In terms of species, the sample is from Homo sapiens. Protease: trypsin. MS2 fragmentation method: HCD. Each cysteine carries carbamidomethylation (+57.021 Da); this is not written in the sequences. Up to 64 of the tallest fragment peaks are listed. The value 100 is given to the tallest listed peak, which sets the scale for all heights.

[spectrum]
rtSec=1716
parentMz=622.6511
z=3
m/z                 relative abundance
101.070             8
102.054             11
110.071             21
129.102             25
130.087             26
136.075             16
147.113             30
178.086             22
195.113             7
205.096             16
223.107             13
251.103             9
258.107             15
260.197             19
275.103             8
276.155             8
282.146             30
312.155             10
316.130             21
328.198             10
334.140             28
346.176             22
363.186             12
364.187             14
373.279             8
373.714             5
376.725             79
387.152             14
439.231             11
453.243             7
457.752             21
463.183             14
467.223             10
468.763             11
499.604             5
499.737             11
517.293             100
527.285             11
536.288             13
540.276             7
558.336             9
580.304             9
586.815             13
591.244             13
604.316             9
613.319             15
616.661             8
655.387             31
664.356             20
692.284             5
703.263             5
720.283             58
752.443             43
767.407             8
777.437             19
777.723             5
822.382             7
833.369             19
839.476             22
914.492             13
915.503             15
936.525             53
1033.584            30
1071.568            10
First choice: [Acetyl]-YQEQELPPSPPSAPRK (99%)
Precursor mass error: -0.2 ppm | Protein: Ras-related protein R-Ras (RRAS, P10301) | Location: 193-208 | Neutral mass: 1864.931 Da | Order not shown by the fragments: Y1-Q2, S12-R15
Peaks accounted for:
101.070,immonium Q
102.054,immonium E
129.102,y1-H2O
130.087,y1-NH3
136.075,immonium Y
147.113,y1
178.086,a1
195.113,internal-PP
258.107,internal-QE
282.146,internal-PPS
316.130,b2-H2O
328.198,y6^2
334.140,b2
376.725,y7^2
387.152,internal-EQE
463.183,b3
468.763,y9^2
517.293,y10^2
558.336,y5
591.244,b4
655.387,y6
692.284,a5
703.263,b5-NH3
720.283,b5
752.443,y7
833.369,b6
839.476,y8
936.525,y9
1033.584,y10